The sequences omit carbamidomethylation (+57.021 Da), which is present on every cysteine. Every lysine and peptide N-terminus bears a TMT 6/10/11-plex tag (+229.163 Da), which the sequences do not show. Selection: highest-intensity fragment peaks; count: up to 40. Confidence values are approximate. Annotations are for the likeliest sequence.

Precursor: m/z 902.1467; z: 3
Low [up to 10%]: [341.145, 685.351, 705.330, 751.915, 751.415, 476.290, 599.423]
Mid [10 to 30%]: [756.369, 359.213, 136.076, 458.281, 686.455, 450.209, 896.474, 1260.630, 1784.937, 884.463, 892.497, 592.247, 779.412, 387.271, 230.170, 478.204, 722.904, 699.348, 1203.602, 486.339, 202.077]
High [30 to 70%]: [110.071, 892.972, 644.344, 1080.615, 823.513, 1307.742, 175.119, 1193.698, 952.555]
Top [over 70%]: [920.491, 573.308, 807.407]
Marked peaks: y1 +R (175.119) | y3 +LV (387.271) | y4 +V (486.339) | y5 +I (599.423) | y6 +S (686.455) | y7 +H (823.513) | y8 +E (952.555) | y9 +Q (1080.615) | y10 +L (1193.698) | y11 +N (1307.742) | y12 2+ +H (722.904) | y13 2+ +G (751.415) | y16 +PGE (1784.937) | y16 2+ (892.972) | b1 +E (359.213) | b2 +V (458.281) | b3 +N(deam) (573.308) | b4 +A (644.344) | b5 +Y (807.407) | b6 +I (920.491) | b9 +PGE (1203.602) | b10 +G (1260.630) | b11 2+ +H (699.348) | b12 2+ +N (756.369) | y16-NH3 2+ (884.463) | a5 (779.412) | a6 (892.497) | prec-NH3 3+ (896.474) | int(PGEG) (341.145) | int(PGEGH) (478.204) | int(PGEGHN) (592.247) | imm. H (110.071) | imm. Y (136.076) | whole tag (230.170) | y13 2+ isotope (751.915)
Candidates:
1. EVN(deam)AYIPGEGHNLQEHSIVLVR [0.99]
PTMs: deamidation on N3
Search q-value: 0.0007
Neutral mass: 2703.418 Da
Residues the ladder does not order: P7-E9, L20-V21

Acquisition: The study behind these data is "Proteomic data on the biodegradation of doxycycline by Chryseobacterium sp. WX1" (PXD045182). Sample from Chryseobacterium sp. P567. The protease used was trypsin. Instrument used: Orbitrap Exploris 480. Fragmentation used: HCD.